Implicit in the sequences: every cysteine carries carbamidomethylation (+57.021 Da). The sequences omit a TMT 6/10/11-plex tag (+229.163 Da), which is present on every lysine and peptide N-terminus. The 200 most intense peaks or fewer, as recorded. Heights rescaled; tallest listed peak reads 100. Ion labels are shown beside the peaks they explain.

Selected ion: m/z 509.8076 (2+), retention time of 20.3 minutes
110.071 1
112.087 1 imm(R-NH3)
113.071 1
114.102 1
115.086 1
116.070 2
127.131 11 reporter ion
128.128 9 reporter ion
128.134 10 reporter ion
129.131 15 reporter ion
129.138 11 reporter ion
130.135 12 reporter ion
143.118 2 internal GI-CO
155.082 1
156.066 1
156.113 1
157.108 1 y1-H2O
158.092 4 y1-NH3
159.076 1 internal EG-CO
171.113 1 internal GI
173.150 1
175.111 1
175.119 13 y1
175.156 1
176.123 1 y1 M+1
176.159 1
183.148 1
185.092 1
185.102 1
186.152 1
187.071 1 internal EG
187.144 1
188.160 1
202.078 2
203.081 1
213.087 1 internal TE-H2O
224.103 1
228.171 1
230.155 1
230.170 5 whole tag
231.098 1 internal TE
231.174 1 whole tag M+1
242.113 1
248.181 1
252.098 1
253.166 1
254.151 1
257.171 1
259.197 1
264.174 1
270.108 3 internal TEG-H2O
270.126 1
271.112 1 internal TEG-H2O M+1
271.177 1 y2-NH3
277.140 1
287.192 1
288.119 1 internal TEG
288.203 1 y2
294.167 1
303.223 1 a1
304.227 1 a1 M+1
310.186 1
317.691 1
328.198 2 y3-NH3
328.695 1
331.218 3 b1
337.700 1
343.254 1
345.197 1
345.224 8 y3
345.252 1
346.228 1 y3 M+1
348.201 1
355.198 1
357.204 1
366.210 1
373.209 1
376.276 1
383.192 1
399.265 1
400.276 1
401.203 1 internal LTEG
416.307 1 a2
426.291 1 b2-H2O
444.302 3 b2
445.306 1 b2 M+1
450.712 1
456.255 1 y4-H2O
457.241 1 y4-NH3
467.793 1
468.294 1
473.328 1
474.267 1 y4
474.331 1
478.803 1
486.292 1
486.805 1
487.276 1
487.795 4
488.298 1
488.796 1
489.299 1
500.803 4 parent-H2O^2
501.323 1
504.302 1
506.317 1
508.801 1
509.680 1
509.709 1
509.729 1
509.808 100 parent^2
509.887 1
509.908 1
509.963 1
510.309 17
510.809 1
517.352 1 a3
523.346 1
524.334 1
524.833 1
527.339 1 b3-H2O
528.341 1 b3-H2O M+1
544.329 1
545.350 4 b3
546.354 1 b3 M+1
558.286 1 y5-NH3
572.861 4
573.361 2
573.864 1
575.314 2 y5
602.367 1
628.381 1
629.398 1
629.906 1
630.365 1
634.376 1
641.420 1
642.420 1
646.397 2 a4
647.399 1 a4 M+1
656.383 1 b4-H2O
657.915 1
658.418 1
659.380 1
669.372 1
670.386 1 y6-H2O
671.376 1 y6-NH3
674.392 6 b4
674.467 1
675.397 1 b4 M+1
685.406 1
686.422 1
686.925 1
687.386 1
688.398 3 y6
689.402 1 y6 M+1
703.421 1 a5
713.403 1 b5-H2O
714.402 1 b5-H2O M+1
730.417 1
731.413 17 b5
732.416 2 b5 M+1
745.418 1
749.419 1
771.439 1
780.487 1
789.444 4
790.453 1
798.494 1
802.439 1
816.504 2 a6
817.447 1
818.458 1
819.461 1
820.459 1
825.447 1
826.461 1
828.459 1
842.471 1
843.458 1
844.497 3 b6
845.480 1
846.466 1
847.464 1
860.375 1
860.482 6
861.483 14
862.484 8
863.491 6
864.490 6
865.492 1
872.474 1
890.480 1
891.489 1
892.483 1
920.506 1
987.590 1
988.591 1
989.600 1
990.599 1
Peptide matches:
1) TLTEGIR, probability 99%
Chemical formula: C41[13C]4H80N11[15N]O14 | Monoisotopic mass: 1017.6021 Da | Matched intensity: 69% | Bond coverage: 6 of 6 | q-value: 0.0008 | Source protein: DUF4919 domain-containing protein (EU348_18400, A0A411DRS1) | Location: 139-145 | Precursor neutral mass: 1017.601 Da

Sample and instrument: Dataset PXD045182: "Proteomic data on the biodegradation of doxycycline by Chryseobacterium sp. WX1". Organism(s): Chryseobacterium sp. P567. Conditions of this sample: strain: WX1; material: cells; time: 24 h; medium: doxycycline degradation medium. enzyme=trypsin. Acquired on Orbitrap Exploris 480 with HCD.